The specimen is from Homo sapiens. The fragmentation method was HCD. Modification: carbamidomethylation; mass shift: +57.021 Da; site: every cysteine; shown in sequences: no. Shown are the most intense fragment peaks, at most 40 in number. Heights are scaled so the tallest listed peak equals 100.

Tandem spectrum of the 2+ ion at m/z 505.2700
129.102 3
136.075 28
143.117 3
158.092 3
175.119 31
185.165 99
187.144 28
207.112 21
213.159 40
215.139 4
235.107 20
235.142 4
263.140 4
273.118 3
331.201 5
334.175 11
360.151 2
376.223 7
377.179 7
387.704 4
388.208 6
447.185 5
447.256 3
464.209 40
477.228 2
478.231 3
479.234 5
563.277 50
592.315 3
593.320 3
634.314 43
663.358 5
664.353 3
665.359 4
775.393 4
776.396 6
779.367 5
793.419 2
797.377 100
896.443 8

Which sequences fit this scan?
IVYAVSSDR
Estimated confidence: firm, 99%

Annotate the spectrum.
y7 797.377, a2 185.165, y5 563.277, y6 634.314, b2 213.159, y4 464.209, y1 175.119, imm. Y 136.075, internal YA-CO 207.112, internal YA 235.107, internal VYA 334.175, y8 896.443, b3 376.223, y3 377.179, y7-H2O 779.367, y4-NH3 447.185, internal VY 263.140, internal VY-CO 235.142, b4 447.256, y1-NH3 158.092, y2-NH3 273.118, y3-NH3 360.151